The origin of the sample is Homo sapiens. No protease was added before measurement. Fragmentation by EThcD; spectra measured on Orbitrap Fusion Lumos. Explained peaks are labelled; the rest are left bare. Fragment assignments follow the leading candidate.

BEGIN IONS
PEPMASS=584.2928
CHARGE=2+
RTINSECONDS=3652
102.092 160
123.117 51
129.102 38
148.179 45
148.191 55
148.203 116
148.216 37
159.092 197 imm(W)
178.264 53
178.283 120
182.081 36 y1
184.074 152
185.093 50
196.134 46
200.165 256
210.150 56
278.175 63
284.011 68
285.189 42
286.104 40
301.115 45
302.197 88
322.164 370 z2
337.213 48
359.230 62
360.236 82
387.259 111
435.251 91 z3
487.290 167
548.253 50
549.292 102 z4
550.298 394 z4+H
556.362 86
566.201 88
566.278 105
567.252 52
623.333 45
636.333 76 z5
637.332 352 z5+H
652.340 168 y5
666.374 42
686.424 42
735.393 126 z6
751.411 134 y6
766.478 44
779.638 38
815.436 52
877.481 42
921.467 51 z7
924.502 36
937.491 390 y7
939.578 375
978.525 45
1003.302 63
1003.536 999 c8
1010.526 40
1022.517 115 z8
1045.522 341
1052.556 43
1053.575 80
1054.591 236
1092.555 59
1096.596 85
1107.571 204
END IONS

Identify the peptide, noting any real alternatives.
ETWVSNLRY
Match probability: 0.99
Also possible: n/a

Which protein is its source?
Protein delta homolog 1 (DLK1, P80370), residues 331 to 339.

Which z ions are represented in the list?
z2, z3, z4, z5, z6, z7 and z8.